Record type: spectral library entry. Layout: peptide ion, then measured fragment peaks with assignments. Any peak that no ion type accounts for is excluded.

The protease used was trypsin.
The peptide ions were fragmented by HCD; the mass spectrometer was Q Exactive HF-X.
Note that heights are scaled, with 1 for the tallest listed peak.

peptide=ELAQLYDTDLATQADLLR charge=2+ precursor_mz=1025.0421
101.073 : 0.12 imm(Q)
136.077 : 0.12 imm(Y)
175.121 : 0.22 y1
200.105 : 0.51 int(AQ)
214.157 : 0.08 int(QL-28)
215.142 : 0.26 a2
225.126 : 0.07 b2-18
242.153 : 0.11 int(QL)
243.137 : 0.36 b2
288.206 : 0.11 y2
296.164 : 0.25 b3-18
313.191 : 0.44 int(LAQ)
314.172 : 0.15 b3
401.291 : 0.24 y3
424.223 : 0.38 b4-18
442.235 : 0.41 b4
516.322 : 0.16 y4
527.326 : 0.13 a5
537.309 : 0.28 b5-18
555.321 : 0.30 b5
587.359 : 0.20 y5
715.419 : 0.17 y6
718.393 : 0.08 b6
816.468 : 0.45 y7
859.455 : 0.09 y15-18^2+
887.506 : 0.52 y8
1000.591 : 0.30 y9
1115.619 : 0.32 y10
1216.670 : 0.43 y11
1313.683 : 0.08 y12-18
1331.697 : 0.75 y12
1476.743 : 0.06 y13-18
1494.761 : 1.00 y13
1607.847 : 0.36 y14
Probability: 99%

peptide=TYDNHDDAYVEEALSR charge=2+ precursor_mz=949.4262
110.073 : 0.12 imm(H)
175.121 : 0.17 y1
237.126 : 0.26 a2
252.113 : 0.07 int(NH)
262.154 : 0.14 y2
265.122 : 0.11 b2
367.140 : 0.06 int(DNH)
375.240 : 0.10 y3
380.152 : 0.08 b3
446.277 : 0.24 y4
482.169 : 0.07 int(DNHD)
494.195 : 0.06 b4
575.321 : 0.23 y5
603.259 : 0.23 a5
631.254 : 0.24 b5
702.831 : 0.43 y12^2+
704.366 : 0.35 y6
729.252 : 0.05 b6-17
746.283 : 0.20 b6
751.346 : 0.09 y13-17^2+
759.853 : 0.41 y13^2+
803.437 : 0.35 y7
808.856 : 0.14 y14-17^2+
817.369 : 0.44 y14^2+
844.287 : 0.04 b7-17
861.310 : 0.18 b7
898.901 : 0.11 y15^2+
940.424 : 0.39 parent-18^2+
940.915 : 1.00 parent-17^2+
966.499 : 0.33 y8
1037.537 : 0.30 y9
1095.415 : 0.16 b9
1152.567 : 0.37 y10
1194.487 : 0.10 b10
1267.595 : 0.64 y11
1323.529 : 0.07 b11
1404.655 : 0.15 y12
1452.577 : 0.05 b12
1633.720 : 0.05 y14
Probability: 99%

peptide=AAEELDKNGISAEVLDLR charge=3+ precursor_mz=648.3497
102.057 : 0.25 imm(E)
115.088 : 0.33 a2
131.083 : 0.13 int(SA-28)
143.083 : 0.46 b2
159.079 : 0.16 int(SA)
173.095 : 0.08 int(AE-28)
175.122 : 0.16 y1
201.090 : 0.14 int(AE)
201.125 : 0.07 int(IS)
215.142 : 0.11 int(EL-28)
229.121 : 0.06 int(LD)
243.136 : 0.05 int(EL)
244.132 : 0.07 a3
259.095 : 0.11 int(EE)
270.196 : 0.13 y2-18
272.129 : 0.14 b3
288.125 : 0.13 int(SAE)
288.206 : 1.00 y2
401.170 : 0.14 b4
403.235 : 0.25 y3
514.255 : 0.08 b5
516.320 : 0.41 y4
615.393 : 0.47 y5
715.396 : 0.07 y13^2+
726.426 : 0.05 y6-18
744.434 : 0.39 y6
771.939 : 0.05 y14^2+
815.479 : 0.25 y7
871.431 : 0.05 b8
900.987 : 0.07 y16^2+
902.505 : 0.84 y8
928.449 : 0.37 b9
1041.535 : 0.08 b10
1072.613 : 0.08 y10
1186.655 : 0.08 y11
Probability: 99%

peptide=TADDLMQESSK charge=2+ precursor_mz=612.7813
101.073 : 0.12 imm(Q)
129.104 : 0.06 y1-18
130.088 : 0.03 y1-17
145.099 : 1.00 a2
147.115 : 0.06 y1
173.094 : 0.58 b2
234.148 : 0.06 y2
270.112 : 0.03 b3-18
288.121 : 0.12 b3
302.102 : 0.06 int(ADD)
321.181 : 0.14 y3
344.150 : 0.07 int(DDL)
385.142 : 0.05 b4-18
403.150 : 0.13 b4
432.219 : 0.04 y4-18
450.225 : 0.13 y4
488.242 : 0.05 a5
498.226 : 0.05 b5-18
516.238 : 0.04 b5
560.275 : 0.03 y5-18
561.261 : 0.08 y5-17
578.286 : 0.20 y5
709.328 : 0.41 y6
822.414 : 0.18 y7
937.441 : 0.20 y8
1034.466 : 0.04 y9-18
1035.451 : 0.04 y9-17
1052.470 : 0.63 y9
1123.511 : 0.08 y10
Probability: 99%